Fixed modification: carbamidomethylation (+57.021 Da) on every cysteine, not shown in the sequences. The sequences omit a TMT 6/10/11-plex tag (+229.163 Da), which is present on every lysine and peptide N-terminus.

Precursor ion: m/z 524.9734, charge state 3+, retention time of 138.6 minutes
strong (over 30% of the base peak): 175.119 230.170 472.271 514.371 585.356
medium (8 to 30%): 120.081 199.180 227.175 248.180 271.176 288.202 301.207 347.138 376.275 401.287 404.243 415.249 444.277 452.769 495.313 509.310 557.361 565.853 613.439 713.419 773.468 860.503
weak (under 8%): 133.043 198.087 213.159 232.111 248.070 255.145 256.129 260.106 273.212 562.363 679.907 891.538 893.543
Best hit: ANGLQSCVIIIR, firm, 99%
Modified residues: only the fixed ones; Theoretical neutral mass: 1571.9020 Da; Error: -2.3 ppm; Matched intensity: 75%; Bonds covered: 11 of 11; Source protein: Zinc finger RNA-binding protein (ZFR, Q96KR1); Location: 916-927; Measured neutral mass: 1571.898 Da; Stretches of unproven order: none
Peaks accounted for: {"472.271": "b(3)", "585.356": "b(4)", "514.371": "y(4)", "175.119": "y(1)", "230.170": "whole tag", "557.361": "a(4)", "613.439": "y(5)", "415.249": "b(2)", "860.503": "y(7)", "401.287": "y(3)", "444.277": "a(3)", "301.207": "b(1)", "773.468": "y(6)", "271.176": "y(2)-NH3", "288.202": "y(2)", "347.138": "int. SCV", "227.175": "int. II", "199.180": "int. II-CO", "713.419": "b(5)", "260.106": "int. CV", "248.070": "int. SC", "232.111": "int. CV-CO", "133.043": "imm(C(cam))", "273.212": "a(1)", "213.159": "int. VI"}

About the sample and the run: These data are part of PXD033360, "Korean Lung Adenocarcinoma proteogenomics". Organism(s): Homo sapiens. Experimental condition: material: lung tissue; clinical group: never-smoker lung adenocarcinoma without EGFR or ALK alteration; extract: tryptic peptides, high-pH reversed-phase fraction, global proteome; fraction: 5. Protein digestion was performed with trypsin. MS2 spectra: HCD, acquired on Q Exactive.